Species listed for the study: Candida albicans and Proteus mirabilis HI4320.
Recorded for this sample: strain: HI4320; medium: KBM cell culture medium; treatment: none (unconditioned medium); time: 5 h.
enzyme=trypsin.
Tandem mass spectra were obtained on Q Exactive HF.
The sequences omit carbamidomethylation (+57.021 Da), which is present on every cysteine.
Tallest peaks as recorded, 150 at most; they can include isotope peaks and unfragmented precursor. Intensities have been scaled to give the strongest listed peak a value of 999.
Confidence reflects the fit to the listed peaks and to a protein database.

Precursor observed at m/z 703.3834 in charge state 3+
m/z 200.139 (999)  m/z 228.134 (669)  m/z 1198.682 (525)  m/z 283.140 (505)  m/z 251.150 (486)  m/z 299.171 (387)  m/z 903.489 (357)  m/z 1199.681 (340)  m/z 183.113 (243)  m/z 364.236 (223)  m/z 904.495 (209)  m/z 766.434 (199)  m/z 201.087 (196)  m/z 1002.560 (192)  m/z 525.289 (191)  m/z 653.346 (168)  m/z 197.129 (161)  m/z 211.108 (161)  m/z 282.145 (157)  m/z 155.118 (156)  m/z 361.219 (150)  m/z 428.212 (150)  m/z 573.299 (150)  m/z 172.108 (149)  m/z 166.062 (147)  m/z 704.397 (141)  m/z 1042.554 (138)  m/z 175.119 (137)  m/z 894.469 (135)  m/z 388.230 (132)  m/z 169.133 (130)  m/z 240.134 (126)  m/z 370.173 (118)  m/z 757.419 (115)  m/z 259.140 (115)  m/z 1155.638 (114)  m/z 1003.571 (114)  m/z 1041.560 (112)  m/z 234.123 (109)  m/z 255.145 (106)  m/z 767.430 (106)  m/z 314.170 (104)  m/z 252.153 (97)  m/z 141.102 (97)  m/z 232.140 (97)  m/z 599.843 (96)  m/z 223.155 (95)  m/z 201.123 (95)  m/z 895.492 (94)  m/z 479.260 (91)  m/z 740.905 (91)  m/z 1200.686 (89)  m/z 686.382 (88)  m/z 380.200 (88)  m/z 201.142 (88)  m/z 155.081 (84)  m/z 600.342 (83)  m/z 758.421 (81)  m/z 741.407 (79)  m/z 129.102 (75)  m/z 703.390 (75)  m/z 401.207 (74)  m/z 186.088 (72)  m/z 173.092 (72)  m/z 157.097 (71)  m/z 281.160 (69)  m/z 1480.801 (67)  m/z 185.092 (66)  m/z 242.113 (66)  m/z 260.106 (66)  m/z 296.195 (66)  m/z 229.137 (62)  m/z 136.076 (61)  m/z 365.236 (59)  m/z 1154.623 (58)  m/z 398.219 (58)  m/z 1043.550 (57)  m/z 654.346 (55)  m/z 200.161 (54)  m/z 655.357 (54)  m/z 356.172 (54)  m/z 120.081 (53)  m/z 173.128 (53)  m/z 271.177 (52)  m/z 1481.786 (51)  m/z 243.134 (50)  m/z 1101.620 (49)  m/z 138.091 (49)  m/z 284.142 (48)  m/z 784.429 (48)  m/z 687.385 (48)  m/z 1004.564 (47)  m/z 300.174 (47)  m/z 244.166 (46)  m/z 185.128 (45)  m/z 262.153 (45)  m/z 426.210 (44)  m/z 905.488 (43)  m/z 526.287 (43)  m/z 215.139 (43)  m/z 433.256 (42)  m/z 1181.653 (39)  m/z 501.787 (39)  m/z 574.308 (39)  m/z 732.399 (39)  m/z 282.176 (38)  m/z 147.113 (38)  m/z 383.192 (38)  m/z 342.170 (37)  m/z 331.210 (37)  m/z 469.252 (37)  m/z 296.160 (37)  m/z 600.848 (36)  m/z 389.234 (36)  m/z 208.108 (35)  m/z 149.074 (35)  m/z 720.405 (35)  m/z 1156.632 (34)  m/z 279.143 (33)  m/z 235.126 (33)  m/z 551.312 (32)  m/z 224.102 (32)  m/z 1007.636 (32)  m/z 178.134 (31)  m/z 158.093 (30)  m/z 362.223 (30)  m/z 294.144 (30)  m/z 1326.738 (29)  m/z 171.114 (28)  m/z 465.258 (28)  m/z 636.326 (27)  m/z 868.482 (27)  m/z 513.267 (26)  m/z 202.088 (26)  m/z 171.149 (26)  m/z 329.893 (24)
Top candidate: NLAELSPGQPVVHLQHGVGR
Match confidence: 99%
Chemical formula: C92H150N30O27
Precursor error: -0.1 ppm
Explained intensity: 68%
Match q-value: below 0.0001
Source protein: Transcription-repair-coupling factor (mfd, B4EVF1)
Position in protein: 472-491
Protein's organism: Proteus mirabilis
Explained peaks: 129.10 -> int. GV-CO, 155.08 -> int. PG, 157.10 -> int. GV, 158.09 -> y1-NH3, 169.13 -> int. PV-CO, 173.09 -> int. AE-CO, 173.13 -> int. LS-CO, 175.12 -> y1, 183.11 -> int. LS-H2O, 185.09 -> int. SP, 185.13 -> int. LA, 186.09 -> int. GQ, 197.13 -> int. PV, 200.14 -> a2, 201.09 -> int. AE, 201.12 -> int. LS, 202.09 -> int. AE iso1, 211.11 -> b2-NH3, 215.14 -> int. EL-CO, 223.16 -> int. HL-CO, 224.10 -> int. SPG-H2O, 228.13 -> b2, 229.14 -> b2 iso1, 232.14 -> y2, 242.11 -> int. SPG, 243.13 -> int. EL, 251.15 -> int. HL, 252.15 -> int. HL iso1, 271.18 -> a3, 281.16 -> b3-H2O, 282.15 -> b3-NH3, 283.14 -> int. PGQ, 284.14 -> int. PGQ iso1, 296.16 -> int. LAE-H2O, 296.20 -> int. PVV, 299.17 -> b3, 300.17 -> b3 iso1, 314.17 -> int. LAE, 331.21 -> y3, 370.17 -> int. SPGQ, 388.23 -> y4, 389.23 -> y4 iso1, 428.21 -> b4, 433.26 -> int. PVVH, 479.26 -> int. PGQPV, 501.79 -> y9 2+, 525.29 -> y5, 551.31 -> y10 2+, 599.84 -> y11 2+, 600.34 -> y11 2+ iso1, 600.85 -> y11 2+ iso2, 636.33 -> y6-NH3, 653.35 -> y6, 654.35 -> y6 iso1, 655.36 -> y12-NH3 2+, 732.40 -> y14-NH3 2+, 740.91 -> y14 2+, 741.41 -> y14 2+ iso1, 766.43 -> y7, 784.43 -> y15 2+, 903.49 -> y8, 904.50 -> y8 iso1, 1002.56 -> y9, 1003.57 -> y9 iso1, 1101.62 -> y10, 1181.65 -> y11-NH3, 1198.68 -> y11, 1199.68 -> y11 iso1, 1200.69 -> y11 iso2, 1326.74 -> y12, 1480.80 -> y14